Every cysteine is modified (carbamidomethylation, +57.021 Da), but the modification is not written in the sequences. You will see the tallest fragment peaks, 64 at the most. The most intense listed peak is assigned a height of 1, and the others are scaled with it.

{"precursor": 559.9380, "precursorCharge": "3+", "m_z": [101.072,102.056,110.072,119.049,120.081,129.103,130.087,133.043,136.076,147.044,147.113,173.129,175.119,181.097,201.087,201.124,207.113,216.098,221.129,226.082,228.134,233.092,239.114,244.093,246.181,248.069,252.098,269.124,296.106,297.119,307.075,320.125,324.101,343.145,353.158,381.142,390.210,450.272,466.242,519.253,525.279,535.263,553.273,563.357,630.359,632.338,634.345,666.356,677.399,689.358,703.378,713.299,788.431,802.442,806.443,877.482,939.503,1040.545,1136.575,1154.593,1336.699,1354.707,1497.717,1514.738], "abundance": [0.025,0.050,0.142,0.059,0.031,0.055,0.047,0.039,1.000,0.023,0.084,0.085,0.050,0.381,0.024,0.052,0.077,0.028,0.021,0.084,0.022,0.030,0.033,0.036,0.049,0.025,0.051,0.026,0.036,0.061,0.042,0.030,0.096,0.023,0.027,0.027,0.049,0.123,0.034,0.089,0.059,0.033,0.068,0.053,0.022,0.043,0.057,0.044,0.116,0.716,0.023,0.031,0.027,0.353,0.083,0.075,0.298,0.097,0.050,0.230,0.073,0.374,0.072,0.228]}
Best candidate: YCSINTHIGIEQSR
Estimated confidence: 0.99
Chemical formula: C70H112N22O24S | Precursor mass error: -1.1 ppm | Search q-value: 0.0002
Peak assignments: immonium Y (136.076), y6 (689.358), y12 (1354.707), y7 (802.442), y8 (939.503), y10 (1154.593), y13 (1514.738), immonium H (110.072), y9 (1040.545), b2 (324.101), y4 (519.253), int SI-CO (173.129), y12-H2O (1336.699), y13-NH3 (1497.717), y11^2+ (634.345), int SI (201.124), y10-H2O (1136.575), y1 (175.119), immonium E (102.056), y3 (390.210), y5 (632.338), immonium C(cam) (133.043), a2 (296.106), int INTH (466.242), int TH (239.114), int NT (216.098), int NTH (353.158), int CS (248.069), immonium Q (101.072), int IN (228.134)

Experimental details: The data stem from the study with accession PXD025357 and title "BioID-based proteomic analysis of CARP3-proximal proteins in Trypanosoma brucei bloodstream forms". Source organism: Trypanosoma brucei. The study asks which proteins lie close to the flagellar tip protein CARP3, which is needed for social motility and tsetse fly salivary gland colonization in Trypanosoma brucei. Sample conditions: material: cells; time: bloodstream form. Protease: trypsin. The data come from Q Exactive. Note that fragments of known charge are reported as if singly charged.